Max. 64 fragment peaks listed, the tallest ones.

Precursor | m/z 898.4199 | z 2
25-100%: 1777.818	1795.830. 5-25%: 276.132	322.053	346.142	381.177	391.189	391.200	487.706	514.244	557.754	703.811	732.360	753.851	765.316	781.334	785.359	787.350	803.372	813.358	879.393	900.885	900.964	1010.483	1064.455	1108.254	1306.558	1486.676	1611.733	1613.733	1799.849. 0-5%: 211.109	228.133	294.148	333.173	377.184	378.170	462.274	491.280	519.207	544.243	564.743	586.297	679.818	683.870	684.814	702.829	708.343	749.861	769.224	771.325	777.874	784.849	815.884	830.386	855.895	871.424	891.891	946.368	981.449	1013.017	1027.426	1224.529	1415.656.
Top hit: LNYVNQNYKDYSQF
Estimated confidence: 0.99
Formula: C82H114N20O26; Calculated monoisotopic mass: 1794.8213 Da; Share of listed intensity explained: 44%; Backbone bonds with an ion: 9 of 13; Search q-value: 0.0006; Protein: Porin (SAMN05444388_101124, A0A1M5FVJ1); Protein positions: 442-455; Measured neutral mass: 1794.825 Da; Specificity: one end was not made by the enzyme
What each peak is: y2 (294.148), y3 (381.177), y4 (544.243), y6 (787.350), y8 (1064.455), y10 (1306.558), y12++ (784.849), b2 (228.133), b3 (391.200), b6 (732.360), b11 (1415.656), b11++ (708.343), b13++ (815.884), y2-H2O (276.132), b2-NH3 (211.109), b5-H2O (586.297), b13-NH3 (1613.733), precursor (1795.830), internal NYV (377.184)

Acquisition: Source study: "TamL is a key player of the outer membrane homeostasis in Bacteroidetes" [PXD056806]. The sample originates from Flavobacterium johnsoniae. Digestion was done with trypsin. Recorded on timsTOF Pro.